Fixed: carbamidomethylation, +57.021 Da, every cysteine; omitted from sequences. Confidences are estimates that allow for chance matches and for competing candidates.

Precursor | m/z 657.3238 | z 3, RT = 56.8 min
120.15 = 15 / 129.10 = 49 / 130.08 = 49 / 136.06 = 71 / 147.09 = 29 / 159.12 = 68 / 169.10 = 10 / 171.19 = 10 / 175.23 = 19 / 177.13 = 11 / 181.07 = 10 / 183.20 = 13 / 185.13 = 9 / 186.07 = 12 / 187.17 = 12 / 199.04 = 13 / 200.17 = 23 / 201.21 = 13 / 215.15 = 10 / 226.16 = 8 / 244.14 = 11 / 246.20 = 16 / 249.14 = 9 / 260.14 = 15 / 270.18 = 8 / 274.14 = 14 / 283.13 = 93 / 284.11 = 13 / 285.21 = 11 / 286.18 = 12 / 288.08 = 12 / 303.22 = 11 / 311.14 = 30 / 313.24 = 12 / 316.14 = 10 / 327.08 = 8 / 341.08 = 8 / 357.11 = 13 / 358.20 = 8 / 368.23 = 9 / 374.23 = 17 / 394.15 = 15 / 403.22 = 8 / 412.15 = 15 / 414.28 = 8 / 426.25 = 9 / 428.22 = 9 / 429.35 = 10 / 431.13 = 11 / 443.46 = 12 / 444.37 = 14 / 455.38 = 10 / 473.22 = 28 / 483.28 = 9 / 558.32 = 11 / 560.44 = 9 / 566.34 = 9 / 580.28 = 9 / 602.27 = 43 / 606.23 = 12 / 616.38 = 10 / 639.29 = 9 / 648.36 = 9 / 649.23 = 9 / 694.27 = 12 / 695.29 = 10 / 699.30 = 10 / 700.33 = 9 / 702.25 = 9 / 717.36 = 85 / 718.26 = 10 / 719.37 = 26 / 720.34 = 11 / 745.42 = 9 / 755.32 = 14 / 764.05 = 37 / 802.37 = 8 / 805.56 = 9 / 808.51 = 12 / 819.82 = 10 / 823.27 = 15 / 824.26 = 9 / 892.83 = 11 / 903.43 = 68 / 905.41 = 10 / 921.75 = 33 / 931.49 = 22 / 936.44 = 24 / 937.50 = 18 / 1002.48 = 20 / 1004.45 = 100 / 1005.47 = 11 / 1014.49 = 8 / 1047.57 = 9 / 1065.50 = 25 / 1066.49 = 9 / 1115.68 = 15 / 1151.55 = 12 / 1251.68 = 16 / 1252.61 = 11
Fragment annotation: no assignments
Peptide call: no confident match
Observed mass: 1968.950 Da

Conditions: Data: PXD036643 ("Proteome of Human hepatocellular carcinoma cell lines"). The biological material was derived from Homo sapiens. Sample conditions: run type: fraction series; strain: HCCLM3; material: cultured cells; health: hepatocellular carcinoma; medium: DMEM with 10% fetal bovine serum; extract: whole-cell lysate tryptic peptides, high-pH reversed-phase fractionated; fraction: 4. The proteins were cleaved with trypsin. These are HCD spectra acquired on Q Exactive HF. Low-resolution MS/MS; allow 0.5 m/z on fragment masses.